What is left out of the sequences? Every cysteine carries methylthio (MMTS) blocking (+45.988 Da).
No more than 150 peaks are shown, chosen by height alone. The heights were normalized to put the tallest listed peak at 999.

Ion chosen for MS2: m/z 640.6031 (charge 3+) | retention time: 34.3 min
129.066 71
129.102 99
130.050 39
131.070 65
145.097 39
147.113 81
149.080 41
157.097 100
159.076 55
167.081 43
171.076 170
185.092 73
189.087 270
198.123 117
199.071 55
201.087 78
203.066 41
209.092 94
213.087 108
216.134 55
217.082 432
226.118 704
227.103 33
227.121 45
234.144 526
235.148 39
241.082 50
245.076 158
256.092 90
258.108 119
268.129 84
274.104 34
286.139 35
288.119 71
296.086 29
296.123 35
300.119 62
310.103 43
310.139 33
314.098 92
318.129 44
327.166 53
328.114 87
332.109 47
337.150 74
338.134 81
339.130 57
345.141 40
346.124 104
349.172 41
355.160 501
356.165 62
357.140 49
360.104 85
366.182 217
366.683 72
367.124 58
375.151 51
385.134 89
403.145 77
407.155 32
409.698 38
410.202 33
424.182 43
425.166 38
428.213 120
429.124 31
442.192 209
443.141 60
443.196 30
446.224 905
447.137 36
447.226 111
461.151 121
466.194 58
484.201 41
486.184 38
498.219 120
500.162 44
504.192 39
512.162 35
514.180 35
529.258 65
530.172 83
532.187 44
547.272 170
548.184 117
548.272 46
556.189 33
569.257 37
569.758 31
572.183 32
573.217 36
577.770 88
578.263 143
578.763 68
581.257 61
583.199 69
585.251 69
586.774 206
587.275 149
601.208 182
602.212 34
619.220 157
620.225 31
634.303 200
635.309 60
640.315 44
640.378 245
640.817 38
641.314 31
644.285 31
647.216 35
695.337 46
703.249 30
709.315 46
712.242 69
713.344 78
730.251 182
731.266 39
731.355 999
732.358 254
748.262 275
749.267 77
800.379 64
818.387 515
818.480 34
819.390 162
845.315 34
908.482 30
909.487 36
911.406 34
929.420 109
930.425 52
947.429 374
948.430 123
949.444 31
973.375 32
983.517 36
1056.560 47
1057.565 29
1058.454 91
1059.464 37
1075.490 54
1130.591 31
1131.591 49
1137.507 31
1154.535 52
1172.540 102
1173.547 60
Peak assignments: 147.113 -> y1, 234.144 -> y2, 349.172 -> y3, 446.224 -> y4, 547.272 -> y5, 634.303 -> y6, 731.355 -> y7, 366.182 -> y7++, 818.387 -> y8, 409.698 -> y8++, 947.429 -> y9, 1075.490 -> y10, 1172.540 -> y11, 586.774 -> y11++, 217.082 -> b2, 346.124 -> b3, 461.151 -> b4, 548.184 -> b5, 619.220 -> b6, 748.262 -> b7, 845.315 -> b8, 973.375 -> b9, 129.102 -> y1-H2O, 216.134 -> y2-H2O, 428.213 -> y4-H2O, 529.258 -> y5-H2O, 713.344 -> y7-H2O, 800.379 -> y8-H2O, 929.420 -> y9-H2O, 1058.454 -> y10-NH3, 1154.535 -> y11-H2O, 577.770 -> y11-H2O++, 578.263 -> y11-NH3++, 199.071 -> b2-H2O, 328.114 -> b3-H2O, 443.141 -> b4-H2O, 530.172 -> b5-H2O, 601.208 -> b6-H2O, 730.251 -> b7-H2O, 189.087 -> a2, 318.129 -> a3, 157.097 -> int(SP-CO), 159.076 -> int(SA), 167.081 -> int(SP-H2O), 185.092 -> int(SP), 198.123 -> int(PQ-CO), 201.087 -> int(AE), 203.066 -> int(DS), 209.092 -> int(EP-H2O), 213.087 -> int(PD), 226.118 -> int(PQ), 227.103 -> int(EP), 245.076 -> int(DE), 256.092 -> int(DSA-H2O), 258.108 -> int(QE), 268.129 -> int(PST-H2O), 274.104 -> int(DSA), 286.139 -> int(PST), 288.119 -> int(SAE), 300.119 -> int(PDS), 314.098 -> int(EDS-H2O), 332.109 -> int(EDS), 337.150 -> int(EPQ-H2O), 345.141 -> int(QES), 355.160 -> int(EPQ), 360.104 -> int(DED), 403.145 -> int(EDSA), 442.192 -> int(PQES), 447.137 -> int(DEDS), 484.201 -> int(EPQE), 498.219 -> int(PSTPD), 585.251 -> int(PSTPDS), 227.121 -> int(PQ) isotope, 235.148 -> y2 isotope, 356.165 -> int(EPQ) isotope, 366.683 -> y7++ isotope, 410.202 -> y8++ isotope, 443.196 -> int(PQES) isotope, 447.226 -> y4 isotope, 548.272 -> y5 isotope, 578.763 -> y11-NH3++ isotope, 587.275 -> y11++ isotope, 602.212 -> b6-H2O isotope, 620.225 -> b6 isotope, 635.309 -> y6 isotope, 732.358 -> y7 isotope, 749.267 -> b7 isotope, 819.390 -> y8 isotope, 930.425 -> y9-H2O isotope, 948.430 -> y9 isotope, 1059.464 -> y10-NH3 isotope, 1173.547 -> y11 isotope
First choice: TDEDSAEPQESPSTPDSK
Reliability: 0.99
Could also be: n/a
Mods: none; Molecular formula: C76H118N20O38; Bond coverage: 16 of 17; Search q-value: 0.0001; Source protein: RRM domain-containing protein (AXG93_203s1170, A0A176VK52); Stretches of unproven order: T1-D2

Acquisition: The biological material was derived from Marchantia polymorpha. Digestion of the proteins employed trypsin. Peptides were fragmented with HCD and the spectra were recorded on Orbitrap Exploris 480.